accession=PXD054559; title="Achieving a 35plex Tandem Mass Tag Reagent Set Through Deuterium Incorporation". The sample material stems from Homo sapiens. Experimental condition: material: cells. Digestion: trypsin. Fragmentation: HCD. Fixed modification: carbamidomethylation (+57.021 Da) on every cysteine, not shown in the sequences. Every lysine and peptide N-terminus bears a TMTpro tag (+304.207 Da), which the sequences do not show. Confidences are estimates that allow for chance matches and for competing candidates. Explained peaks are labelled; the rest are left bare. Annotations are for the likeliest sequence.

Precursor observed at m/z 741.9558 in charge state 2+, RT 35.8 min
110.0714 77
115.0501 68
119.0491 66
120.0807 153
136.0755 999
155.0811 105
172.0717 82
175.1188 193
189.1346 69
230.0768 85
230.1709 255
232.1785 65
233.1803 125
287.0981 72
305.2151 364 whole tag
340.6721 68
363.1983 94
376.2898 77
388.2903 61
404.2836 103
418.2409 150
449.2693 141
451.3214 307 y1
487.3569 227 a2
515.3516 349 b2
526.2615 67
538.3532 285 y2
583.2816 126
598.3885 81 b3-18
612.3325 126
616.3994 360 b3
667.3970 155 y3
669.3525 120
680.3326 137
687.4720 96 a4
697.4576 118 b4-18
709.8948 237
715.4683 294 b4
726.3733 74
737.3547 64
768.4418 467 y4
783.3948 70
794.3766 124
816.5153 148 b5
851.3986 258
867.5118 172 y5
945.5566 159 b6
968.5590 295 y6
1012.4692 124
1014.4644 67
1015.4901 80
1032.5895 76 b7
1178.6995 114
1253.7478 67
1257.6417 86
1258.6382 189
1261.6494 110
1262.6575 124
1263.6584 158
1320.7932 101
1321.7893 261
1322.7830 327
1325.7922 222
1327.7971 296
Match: PITVTESK
P(correct): 0.99
Elemental formula: C54[13C]14H117N11[15N]4O20 | Precursor error: +1.4 ppm | Intensity explained: 37% | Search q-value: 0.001 | Protein's organism: Homo sapiens